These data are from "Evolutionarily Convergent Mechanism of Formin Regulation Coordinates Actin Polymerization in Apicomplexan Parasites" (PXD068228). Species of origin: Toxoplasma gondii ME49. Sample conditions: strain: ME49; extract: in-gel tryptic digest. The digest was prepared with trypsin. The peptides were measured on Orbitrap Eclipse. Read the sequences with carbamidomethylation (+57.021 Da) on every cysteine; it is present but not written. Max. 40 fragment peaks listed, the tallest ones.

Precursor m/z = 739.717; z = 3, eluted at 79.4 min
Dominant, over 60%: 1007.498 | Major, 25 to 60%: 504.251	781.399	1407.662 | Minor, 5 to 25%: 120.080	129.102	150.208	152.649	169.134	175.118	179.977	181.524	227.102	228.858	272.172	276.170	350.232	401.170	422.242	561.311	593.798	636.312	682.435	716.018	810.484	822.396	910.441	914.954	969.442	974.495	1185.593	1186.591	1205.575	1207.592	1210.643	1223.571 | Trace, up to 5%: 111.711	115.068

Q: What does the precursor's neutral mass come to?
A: Taking the proton mass 1.00728 off the m/z and then multiplying by 3 gives 2216.129 Da.

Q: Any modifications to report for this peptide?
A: No modification to report.

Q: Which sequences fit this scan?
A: FKLPPVQPSSEPEGYTVWR
Chance of being right: 0.99

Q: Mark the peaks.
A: [(175.12, "y1 +R"), (561.31, "y4 +TVW"), (781.40, "y6 +GY"), (910.44, "y7 +E"), (1007.50, "y8 +P"), (504.25, "y8²⁺"), (1223.57, "y10 +SE"), (1407.66, "y12 +PS"), (914.95, "y16²⁺"), (276.17, "b2 +FK"), (682.44, "b6"), (810.48, "b7 +Q"), (1210.64, "b11"), (1205.58, "y10-H2O"), (227.10, "internal EP"), (422.24, "internal PPVQ"), (120.08, "Imm-F")]

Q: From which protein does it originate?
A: Peptidase S15, putative (TGME49_218540, S8EN43), residues 32 to 50.

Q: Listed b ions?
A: b2, b6, b7 and b11.